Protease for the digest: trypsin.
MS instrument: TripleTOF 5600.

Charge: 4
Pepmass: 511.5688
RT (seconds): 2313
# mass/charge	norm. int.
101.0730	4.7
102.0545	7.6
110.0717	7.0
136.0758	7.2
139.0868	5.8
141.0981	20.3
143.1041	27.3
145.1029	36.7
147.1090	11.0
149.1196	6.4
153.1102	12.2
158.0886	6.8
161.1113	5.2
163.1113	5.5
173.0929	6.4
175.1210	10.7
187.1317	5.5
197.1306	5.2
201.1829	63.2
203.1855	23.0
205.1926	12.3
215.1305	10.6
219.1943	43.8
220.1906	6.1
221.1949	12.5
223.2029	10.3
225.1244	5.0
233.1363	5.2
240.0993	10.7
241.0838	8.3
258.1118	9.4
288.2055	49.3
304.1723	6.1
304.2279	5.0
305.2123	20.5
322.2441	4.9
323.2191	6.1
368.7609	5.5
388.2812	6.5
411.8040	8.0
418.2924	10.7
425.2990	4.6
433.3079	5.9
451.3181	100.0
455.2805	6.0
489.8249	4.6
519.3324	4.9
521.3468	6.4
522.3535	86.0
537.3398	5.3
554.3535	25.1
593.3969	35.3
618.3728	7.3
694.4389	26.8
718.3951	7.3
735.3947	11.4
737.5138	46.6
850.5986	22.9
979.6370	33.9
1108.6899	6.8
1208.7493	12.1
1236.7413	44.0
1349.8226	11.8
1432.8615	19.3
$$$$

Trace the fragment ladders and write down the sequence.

Converting the precursor at m/z 511.5688 (4+) to neutral mass gives 2042.246 Da.

y ions, from the C-terminus, starting at water plus a proton (19.018):
y1 451.3181: +432.3003 = K(+304.21)
y2 522.3535: +71.0354 = A
y3 593.3969: +71.0434 = A
y4 694.4389: +101.0420 = T
Final y -> MH+: 1348.81 = a gap, not read here

We read the b series from the N-terminus, starting from a proton (1.007):
b1 737.5138: +736.5065 = K(+304.21) with the terminal +304.21
b2 850.5986: +113.0848 = L/I
b3 979.6370: +129.0384 = E
b5 1236.7413: +257.1043 = a gap (could be A + W, or E + Q, in either order)
b6 1349.8226: +113.0813 = L/I

Result: (+304.21)-K(+304.21)LE{257.1043}LTAAK(+304.21), incomplete where a mass is shown. Leu and Ile weigh the same, so both are written L.

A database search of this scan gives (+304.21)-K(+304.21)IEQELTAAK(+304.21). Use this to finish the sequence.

- QE: calculated 257.101, observed 257.1043
Peptide mass: 2042.250 Da (calculated).

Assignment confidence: 99%
Ions assigned:
imm. E	102.0545
internal TA	173.0929
tag ion	305.2123
y1-H2O	433.3079
y1	451.3181
y2	522.3535
b4²⁺	554.3535
y3	593.3969
y4	694.4389
b1	737.5138
b2	850.5986
b3	979.6370
a5	1208.7493
b5	1236.7413
b6	1349.8226
b7-H2O	1432.8615